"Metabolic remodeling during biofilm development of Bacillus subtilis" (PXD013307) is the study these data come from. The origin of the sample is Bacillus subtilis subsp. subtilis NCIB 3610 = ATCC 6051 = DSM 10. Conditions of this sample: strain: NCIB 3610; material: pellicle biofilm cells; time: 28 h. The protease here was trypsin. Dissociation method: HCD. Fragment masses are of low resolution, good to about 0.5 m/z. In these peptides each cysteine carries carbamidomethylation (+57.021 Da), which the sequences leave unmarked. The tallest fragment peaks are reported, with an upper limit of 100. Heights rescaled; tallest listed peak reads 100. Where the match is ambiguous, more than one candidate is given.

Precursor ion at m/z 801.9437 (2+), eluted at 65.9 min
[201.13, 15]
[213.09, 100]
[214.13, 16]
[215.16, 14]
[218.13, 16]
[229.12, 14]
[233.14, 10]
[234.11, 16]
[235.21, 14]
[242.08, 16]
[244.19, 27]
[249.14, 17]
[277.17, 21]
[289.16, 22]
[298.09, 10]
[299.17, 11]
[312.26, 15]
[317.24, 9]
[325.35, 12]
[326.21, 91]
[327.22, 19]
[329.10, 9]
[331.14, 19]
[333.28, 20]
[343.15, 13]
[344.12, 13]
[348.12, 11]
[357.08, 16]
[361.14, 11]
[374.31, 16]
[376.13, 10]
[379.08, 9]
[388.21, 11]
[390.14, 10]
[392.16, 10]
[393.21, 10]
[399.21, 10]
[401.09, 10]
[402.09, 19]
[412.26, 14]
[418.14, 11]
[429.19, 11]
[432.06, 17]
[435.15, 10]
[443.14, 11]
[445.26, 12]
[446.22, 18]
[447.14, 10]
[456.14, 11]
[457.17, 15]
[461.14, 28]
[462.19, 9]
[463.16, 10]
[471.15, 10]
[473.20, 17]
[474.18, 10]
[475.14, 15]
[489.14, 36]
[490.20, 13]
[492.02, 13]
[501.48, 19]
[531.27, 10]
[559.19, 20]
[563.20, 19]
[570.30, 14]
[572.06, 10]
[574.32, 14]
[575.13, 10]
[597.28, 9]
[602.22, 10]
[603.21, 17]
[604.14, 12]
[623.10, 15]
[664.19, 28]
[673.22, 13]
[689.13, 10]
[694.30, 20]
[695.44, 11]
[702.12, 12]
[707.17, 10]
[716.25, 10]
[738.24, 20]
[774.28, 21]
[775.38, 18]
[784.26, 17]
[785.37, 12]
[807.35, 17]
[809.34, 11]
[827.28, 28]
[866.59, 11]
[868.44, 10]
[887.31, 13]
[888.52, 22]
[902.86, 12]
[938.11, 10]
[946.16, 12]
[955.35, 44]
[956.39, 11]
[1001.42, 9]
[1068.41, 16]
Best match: (-17.03)-QLSYQLLSDAVLAAK
Match probability: 0.90
Lower-ranked matches: none in contention
Modified residues: cyclisation to pyroglutamate on the N-terminus | Molecular formula: C73H119N17O23 | Theoretical neutral mass: 1601.8665 Da | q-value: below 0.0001 | Measured neutral mass: 1601.873 Da | Stretches of unproven order: Q1-S3, S8-V11, A14-K15
Fragment matches: 218.13 [y2] | 289.16 [y3] | 312.26 [b3] | 402.09 [y4] | 457.17 [b4-H2O] | 475.14 [b4] | 603.21 [b5] | 716.25 [b6] | 774.28 [y8] | 887.31 [y9]